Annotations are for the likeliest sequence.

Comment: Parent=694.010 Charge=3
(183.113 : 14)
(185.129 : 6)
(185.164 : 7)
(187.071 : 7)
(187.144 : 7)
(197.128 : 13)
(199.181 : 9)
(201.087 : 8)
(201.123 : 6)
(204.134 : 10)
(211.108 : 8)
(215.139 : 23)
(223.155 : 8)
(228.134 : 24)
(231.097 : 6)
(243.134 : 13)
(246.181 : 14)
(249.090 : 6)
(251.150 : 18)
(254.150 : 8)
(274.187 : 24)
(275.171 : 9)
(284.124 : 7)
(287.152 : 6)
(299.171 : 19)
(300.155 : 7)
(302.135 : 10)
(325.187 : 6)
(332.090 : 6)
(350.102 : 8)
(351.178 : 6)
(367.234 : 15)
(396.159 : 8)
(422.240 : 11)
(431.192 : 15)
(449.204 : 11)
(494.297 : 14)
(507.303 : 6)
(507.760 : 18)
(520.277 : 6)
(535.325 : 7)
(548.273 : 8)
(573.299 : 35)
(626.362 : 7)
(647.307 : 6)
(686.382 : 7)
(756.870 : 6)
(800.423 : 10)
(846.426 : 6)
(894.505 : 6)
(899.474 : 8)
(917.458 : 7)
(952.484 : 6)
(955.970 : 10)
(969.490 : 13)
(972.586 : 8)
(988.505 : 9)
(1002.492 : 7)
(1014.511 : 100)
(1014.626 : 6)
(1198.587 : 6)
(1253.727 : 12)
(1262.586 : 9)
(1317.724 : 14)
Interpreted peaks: 846.426 (y8), 917.458 (y9), 1014.511 (y10), 507.760 (y10++), 243.134 (b2), 215.139 (a2), 396.159 (int. TM(+15.99)F)
Best candidate: LESDLTM(+15.99)FIPAGSGHSVFR 0.60
Observed mass: 2079.008 Da

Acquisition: The analysed material came from Chlorobaculum tepidum TLS. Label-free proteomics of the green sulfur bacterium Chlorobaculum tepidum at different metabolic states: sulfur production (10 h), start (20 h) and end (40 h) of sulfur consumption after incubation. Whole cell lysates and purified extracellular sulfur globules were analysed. Recorded for this sample: material: whole cell lysate; time: 20 hours post incubation. The proteins underwent trypsin digestion. These are HCD spectra.